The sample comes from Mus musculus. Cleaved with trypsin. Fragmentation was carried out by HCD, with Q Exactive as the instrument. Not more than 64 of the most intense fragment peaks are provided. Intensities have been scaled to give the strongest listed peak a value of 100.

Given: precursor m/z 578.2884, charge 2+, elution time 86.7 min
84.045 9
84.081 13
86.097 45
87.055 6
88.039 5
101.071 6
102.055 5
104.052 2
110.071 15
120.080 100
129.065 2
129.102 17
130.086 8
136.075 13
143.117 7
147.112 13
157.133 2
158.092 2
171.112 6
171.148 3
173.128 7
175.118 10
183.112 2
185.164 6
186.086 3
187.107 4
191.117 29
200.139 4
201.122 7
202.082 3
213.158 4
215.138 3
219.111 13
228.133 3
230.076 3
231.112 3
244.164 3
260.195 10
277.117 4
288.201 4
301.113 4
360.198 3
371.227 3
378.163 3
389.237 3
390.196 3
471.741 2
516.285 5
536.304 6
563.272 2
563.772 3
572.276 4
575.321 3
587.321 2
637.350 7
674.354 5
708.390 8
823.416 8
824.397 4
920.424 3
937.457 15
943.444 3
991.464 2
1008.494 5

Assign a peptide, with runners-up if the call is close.
1. FANDATFEIK, probability 99%

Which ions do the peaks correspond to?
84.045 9 immonium E-H2O
84.081 13 immonium K-NH3
86.097 45 immonium L/I
87.055 6 immonium N
88.039 5 immonium D
101.071 6 ?
102.055 5 immonium E
104.052 2 ?
110.071 15 ?
120.080 100 immonium F
129.065 2 ?
129.102 17 y1-H2O
130.086 8 y1-NH3
136.075 13 ?
143.117 7 ?
147.112 13 y1
157.133 2 ?
158.092 2 int AN-CO
171.112 6 ?
171.148 3 ?
173.128 7 ?
175.118 10 ?
183.112 2 ?
185.164 6 ?
186.086 3 int AN
187.107 4 ?
191.117 29 a2
200.139 4 ?
201.122 7 ?
202.082 3 int ND-CO
213.158 4 ?
215.138 3 ?
219.111 13 b2
228.133 3 ?
230.076 3 int ND
231.112 3 ?
244.164 3 ?
260.195 10 y2
277.117 4 int FE
288.201 4 ?
301.113 4 int AND
360.198 3 ?
371.227 3 y3-H2O
378.163 3 int TFE
389.237 3 y3
390.196 3 ?
471.741 2 ?
516.285 5 ?
536.304 6 y4
563.272 2 ?
563.772 3 ?
572.276 4 ?
575.321 3 ?
587.321 2 ?
637.350 7 y5
674.354 5 ?
708.390 8 y6
823.416 8 y7
824.397 4 ?
920.424 3 y8-NH3
937.457 15 y8
943.444 3 ?
991.464 2 ?
1008.494 5 y9

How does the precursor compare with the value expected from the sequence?
From the calculated m/z, 578.2877, an error of +1.3 ppm follows.